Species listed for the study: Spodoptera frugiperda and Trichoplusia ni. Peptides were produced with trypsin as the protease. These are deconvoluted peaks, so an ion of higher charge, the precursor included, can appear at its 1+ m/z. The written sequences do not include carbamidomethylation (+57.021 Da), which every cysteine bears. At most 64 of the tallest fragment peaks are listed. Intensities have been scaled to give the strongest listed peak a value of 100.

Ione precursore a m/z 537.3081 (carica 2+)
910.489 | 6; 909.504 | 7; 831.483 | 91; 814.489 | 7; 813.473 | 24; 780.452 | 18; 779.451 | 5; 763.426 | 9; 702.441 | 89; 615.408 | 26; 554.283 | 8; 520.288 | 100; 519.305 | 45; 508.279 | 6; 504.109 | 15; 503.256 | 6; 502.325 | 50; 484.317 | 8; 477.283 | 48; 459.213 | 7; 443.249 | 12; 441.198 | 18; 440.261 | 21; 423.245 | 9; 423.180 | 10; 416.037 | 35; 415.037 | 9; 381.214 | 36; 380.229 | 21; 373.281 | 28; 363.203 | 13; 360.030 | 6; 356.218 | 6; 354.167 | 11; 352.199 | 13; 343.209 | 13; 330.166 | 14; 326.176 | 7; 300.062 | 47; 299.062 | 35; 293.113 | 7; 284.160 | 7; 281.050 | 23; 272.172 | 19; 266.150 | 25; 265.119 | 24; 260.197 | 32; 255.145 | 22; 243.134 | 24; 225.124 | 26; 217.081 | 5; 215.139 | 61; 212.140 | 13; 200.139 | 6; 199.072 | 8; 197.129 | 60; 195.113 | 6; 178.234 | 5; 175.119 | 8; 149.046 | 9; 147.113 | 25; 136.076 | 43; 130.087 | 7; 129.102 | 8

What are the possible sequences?
1) ELESIELLK, 99%

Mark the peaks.
  147.113 y1
  260.197 y2
  373.281 y3
  502.325 y4
  615.408 y5
  702.441 y6
  831.483 y7
  243.134 b2
  459.213 b4
  129.102 y1-H2O
  130.087 y1-NH3
  484.317 y4-H2O
  343.209 y6-NH3++
  813.473 y7-H2O
  225.124 b2-H2O
  354.167 b3-H2O
  441.198 b4-H2O
  554.283 b5-H2O
  215.139 a2
  330.166 internal-LES
  356.218 internal-IEL
  443.249 internal-LESI

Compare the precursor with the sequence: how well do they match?
Expected m/z 537.3081; deviation +0.1 ppm.

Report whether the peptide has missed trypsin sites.
No site was missed.

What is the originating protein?
THAP domain-containing protein 1-like (LOC113500126, A0A7E5W7L2, Trichoplusia ni), residues 169 to 177.

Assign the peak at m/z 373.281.
The annotation at m/z 373.281 is y3, which stands for the last 3 residues (LLK), charge 1+.